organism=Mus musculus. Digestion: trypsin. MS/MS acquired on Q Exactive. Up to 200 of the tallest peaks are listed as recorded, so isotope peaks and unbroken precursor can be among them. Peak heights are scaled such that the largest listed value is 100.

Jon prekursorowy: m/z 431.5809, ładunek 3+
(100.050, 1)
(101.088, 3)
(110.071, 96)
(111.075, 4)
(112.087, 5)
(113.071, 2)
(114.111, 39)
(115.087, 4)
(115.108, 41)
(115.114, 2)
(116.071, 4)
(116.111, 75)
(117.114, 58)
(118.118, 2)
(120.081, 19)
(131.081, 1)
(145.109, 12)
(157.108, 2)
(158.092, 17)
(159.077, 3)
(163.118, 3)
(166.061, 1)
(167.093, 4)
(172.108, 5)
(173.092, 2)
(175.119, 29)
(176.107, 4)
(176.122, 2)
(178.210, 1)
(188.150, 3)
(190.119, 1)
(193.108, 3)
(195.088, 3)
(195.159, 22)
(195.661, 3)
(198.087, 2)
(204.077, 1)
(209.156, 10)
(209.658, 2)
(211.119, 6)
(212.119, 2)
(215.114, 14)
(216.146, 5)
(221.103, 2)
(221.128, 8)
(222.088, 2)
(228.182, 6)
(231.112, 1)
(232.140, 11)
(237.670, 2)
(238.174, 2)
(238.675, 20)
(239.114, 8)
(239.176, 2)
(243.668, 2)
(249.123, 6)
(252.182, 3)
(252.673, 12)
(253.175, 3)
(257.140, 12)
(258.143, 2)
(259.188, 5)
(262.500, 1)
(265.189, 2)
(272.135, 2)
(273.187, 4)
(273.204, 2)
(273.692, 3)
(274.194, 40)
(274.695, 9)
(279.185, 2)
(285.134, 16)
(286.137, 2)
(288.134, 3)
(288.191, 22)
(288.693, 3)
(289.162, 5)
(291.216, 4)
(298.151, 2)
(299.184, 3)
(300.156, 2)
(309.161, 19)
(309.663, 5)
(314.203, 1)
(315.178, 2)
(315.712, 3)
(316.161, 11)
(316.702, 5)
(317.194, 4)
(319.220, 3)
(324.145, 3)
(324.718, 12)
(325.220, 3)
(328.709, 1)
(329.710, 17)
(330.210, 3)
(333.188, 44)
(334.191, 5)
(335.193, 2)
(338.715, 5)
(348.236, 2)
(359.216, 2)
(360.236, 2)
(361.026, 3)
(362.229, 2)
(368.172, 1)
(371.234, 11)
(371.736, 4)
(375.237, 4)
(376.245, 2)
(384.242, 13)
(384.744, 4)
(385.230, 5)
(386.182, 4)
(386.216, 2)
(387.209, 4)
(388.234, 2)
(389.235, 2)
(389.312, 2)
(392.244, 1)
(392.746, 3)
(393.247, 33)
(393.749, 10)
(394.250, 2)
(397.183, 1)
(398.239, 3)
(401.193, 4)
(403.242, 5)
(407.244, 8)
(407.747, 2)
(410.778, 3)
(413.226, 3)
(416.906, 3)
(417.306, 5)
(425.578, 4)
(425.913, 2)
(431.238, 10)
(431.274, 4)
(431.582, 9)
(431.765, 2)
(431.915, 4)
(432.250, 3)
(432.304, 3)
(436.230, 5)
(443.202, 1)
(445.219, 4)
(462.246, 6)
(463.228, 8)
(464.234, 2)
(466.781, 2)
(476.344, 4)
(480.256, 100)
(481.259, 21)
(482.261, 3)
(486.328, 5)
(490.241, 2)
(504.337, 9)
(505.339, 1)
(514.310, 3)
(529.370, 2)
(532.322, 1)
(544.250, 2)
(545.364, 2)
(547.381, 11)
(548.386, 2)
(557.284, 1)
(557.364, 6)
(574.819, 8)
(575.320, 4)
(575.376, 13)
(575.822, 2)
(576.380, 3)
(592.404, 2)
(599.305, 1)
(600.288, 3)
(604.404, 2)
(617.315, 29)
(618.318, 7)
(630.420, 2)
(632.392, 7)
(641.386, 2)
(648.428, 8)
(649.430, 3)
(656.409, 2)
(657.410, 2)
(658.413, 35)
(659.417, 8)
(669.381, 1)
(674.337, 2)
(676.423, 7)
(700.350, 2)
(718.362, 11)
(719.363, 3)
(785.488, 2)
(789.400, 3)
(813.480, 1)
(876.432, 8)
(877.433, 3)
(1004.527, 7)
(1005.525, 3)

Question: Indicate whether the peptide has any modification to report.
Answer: Yes, namely an iTRAQ 4-plex tag on the N-terminus and an iTRAQ 4-plex tag on K1.

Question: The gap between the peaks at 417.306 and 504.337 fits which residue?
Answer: Gap: 87.031 | Match: serine (S) | Residue mass: 87.032

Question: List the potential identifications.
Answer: (itraq4)-K(itraq4)SATHFTGR (near certain)

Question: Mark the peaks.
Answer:
175.119  y1
232.140  y2
333.188  y3
480.256  y4
617.315  y5
309.161  y5^2+
718.362  y6
789.400  y7
876.432  y8
417.306  b1
209.156  b1^2+
504.337  b2
252.673  b2^2+
575.376  b3
288.191  b3^2+
676.423  b4
338.715  b4^2+
813.480  b5
407.244  b5^2+
157.108  y1-H2O
158.092  y1-NH3
215.114  y2-NH3
315.178  y3-H2O
316.161  y3-NH3
462.246  y4-H2O
463.228  y4-NH3
599.305  y5-H2O
600.288  y5-NH3
300.156  y5-H2O^2+
700.350  y6-H2O
486.328  b2-H2O
243.668  b2-H2O^2+
557.364  b3-H2O
279.185  b3-H2O^2+
658.413  b4-H2O
329.710  b4-H2O^2+
398.239  b5-H2O^2+
389.312  a1
476.344  a2
547.381  a3
648.428  a4
785.488  a5
425.578  prec-H2O^3+
431.582  prec^3+
131.081  int(SA-CO)
159.077  int(SA)
173.092  int(AT)
211.119  int(TH-CO)
221.103  int(TH-H2O)
221.128  int(FT-CO)
231.112  int(FT-H2O)
239.114  int(TH)
249.123  int(FT)
257.140  int(HF-CO)
285.134  int(HF)
368.172  int(THF-H2O)
386.182  int(THF)
397.183  int(SATH)
443.202  int(HFTG)
110.071  Imm-H
112.087  Imm-R-NH3
120.081  Imm-F
145.109  whole tag
114.111  reporter
115.108  reporter
115.114  reporter
116.111  reporter
117.114  reporter
111.075  Imm-H M+1
118.118  reporter M+1
176.122  y1 M+1
209.658  b1^2+ M+1
253.175  b2^2+ M+1
258.143  int(HF-CO) M+1
286.137  int(HF) M+1
288.693  b3^2+ M+1
309.663  y5^2+ M+1
330.210  b4-H2O^2+ M+1
334.191  y3 M+1
335.193  y3 M+2
407.747  b5^2+ M+1
425.913  prec-H2O^3+ M+1
431.915  prec^3+ M+1
432.250  prec^3+ M+2
464.234  y4-NH3 M+1
481.259  y4 M+1
482.261  y4 M+2
505.339  b2 M+1
548.386  a3 M+1
576.380  b3 M+1
618.318  y5 M+1
649.430  a4 M+1
659.417  b4-H2O M+1
719.363  y6 M+1
877.433  y8 M+1

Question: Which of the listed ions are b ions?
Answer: b1, b2, b3, b4 and b5.

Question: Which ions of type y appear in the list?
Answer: y1, y2, y3, y4, y5, y6, y7 and y8.

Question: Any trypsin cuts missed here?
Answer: Total missed: 1 (after K1).